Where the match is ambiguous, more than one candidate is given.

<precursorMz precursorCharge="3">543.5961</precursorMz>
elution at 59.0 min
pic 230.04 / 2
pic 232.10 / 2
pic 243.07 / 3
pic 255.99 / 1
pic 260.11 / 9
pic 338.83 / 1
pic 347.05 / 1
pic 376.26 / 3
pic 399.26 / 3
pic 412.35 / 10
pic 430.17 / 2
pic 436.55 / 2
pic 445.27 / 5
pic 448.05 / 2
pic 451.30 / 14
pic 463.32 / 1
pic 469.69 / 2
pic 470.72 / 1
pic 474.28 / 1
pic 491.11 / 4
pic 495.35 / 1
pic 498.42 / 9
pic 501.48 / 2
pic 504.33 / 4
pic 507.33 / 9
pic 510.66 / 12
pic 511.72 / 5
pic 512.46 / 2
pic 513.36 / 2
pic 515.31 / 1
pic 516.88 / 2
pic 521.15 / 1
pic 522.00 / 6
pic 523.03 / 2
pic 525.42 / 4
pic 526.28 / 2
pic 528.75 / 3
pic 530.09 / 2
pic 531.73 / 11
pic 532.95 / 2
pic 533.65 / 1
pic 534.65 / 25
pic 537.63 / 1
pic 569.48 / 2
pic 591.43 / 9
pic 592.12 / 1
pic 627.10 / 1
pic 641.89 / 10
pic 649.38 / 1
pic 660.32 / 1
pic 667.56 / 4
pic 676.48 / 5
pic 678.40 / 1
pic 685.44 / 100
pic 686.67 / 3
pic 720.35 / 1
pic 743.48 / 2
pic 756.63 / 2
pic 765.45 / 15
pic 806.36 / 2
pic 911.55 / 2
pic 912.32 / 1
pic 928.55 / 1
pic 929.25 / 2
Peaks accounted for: y1 +K[TMT6plex] (376.26), y4^2 +FHY (412.35), y5^2 +D (469.69), y6^2 +G (498.42), y7^2 +W (591.43), y8^2 +T (641.89), y9^2 +S (685.44), y10^2 +C[Carbamidomethyl] (765.45), y10^3 (510.66), b2 +VC[Carbamidomethyl] (260.11), b4-H2O (430.17)
Rank 1: VC[Carbamidomethyl]STWGDFHYK[TMT6plex]
Reliability: near certain
PTMs: carbamidomethylation on C2 and a TMT 6/10/11-plex tag on K11; Elemental formula: C72[13C]4H106N17[15N]O20S; Share of listed intensity explained: 52%; Bonds covered: 8 of 10; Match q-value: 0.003; Observed mass: 1627.766 Da; Residues the ladder does not order: F8-Y10

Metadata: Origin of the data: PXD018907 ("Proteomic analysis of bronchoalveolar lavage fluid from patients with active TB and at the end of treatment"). The sample derives from Homo sapiens. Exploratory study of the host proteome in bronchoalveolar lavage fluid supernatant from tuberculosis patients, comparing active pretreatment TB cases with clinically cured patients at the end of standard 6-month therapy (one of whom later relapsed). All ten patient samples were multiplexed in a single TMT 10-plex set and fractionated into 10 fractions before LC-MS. The sample: material: bronchoalveolar lavage fluid supernatant; mixed groups: active TB pretreatment and end of treatment in one TMT set; extract: albumin and IgG depleted, C18 StageTip fractionated peptides; fraction: fraction 4. Cleavage enzyme: trypsin. MS instrument: Orbitrap Fusion Lumos | fragmentation: CID. The fragment scans are low resolution (about ±0.5 m/z).